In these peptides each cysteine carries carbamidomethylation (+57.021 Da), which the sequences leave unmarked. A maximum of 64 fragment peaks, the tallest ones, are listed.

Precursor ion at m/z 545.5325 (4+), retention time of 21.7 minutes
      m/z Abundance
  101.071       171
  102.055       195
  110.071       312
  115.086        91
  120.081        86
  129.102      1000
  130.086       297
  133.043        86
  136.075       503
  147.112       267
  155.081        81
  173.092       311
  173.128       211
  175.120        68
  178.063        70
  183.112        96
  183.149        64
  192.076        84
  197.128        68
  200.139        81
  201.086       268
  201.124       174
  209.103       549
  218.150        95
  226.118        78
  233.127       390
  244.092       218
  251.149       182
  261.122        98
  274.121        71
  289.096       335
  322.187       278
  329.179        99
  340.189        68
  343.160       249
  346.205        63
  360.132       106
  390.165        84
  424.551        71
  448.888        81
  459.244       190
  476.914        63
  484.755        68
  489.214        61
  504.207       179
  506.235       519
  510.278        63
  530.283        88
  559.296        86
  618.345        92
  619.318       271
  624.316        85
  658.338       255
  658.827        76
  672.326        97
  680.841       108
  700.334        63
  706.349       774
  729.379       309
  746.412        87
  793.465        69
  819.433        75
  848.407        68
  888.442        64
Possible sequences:
1. AHLHAQAKPYENISLCQAK (0.99)
Modifications: only the fixed ones | Molecular formula: C95H151N29O28S | Calculated monoisotopic mass: 2178.1004 Da | Precursor error: +0.2 ppm | Bond coverage: 14 of 18 | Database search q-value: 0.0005 | Protein match: Tyrosyl-DNA phosphodiesterase 1 (TDP1, Q9NUW8) | Organism: Homo sapiens | Precursor neutral mass: 2178.101 Da | Order taken from the database: A1-H2, K8-Y10, E11-N12
Identified fragments: {"imm Q": 101.071, "imm E": 102.055, "imm H": 110.071, "y1-H2O": 129.102, "y1-NH3": 130.086, "imm C(cam)": 133.043, "imm Y": 136.075, "y1": 147.112, "y2-H2O": 200.139, "y2-NH3": 201.124, "b2": 209.103, "y2": 218.150, "int. PY-CO": 233.127, "int. EN": 244.092, "int. HL": 251.149, "int. PY": 261.122, "int. LC": 274.121, "int. CQ": 289.096, "b3": 322.187, "y3-NH3": 329.179, "y3": 346.205, "int. CQA": 360.132, "int. PYE": 390.165, "b4": 459.244, "y4-NH3": 489.214, "int. PYEN": 504.207, "y4": 506.235, "b5": 530.283, "b10++": 559.296, "y5": 619.318, "b6": 658.338, "b12-NH3++": 672.326, "b12++": 680.841, "y6": 706.349, "b7": 729.379, "y7": 819.433}

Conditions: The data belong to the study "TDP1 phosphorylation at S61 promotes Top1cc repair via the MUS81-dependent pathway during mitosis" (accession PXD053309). Species: Homo sapiens. Proteolysis: trypsin. Acquisition details: instrument Q Exactive, fragmentation HCD.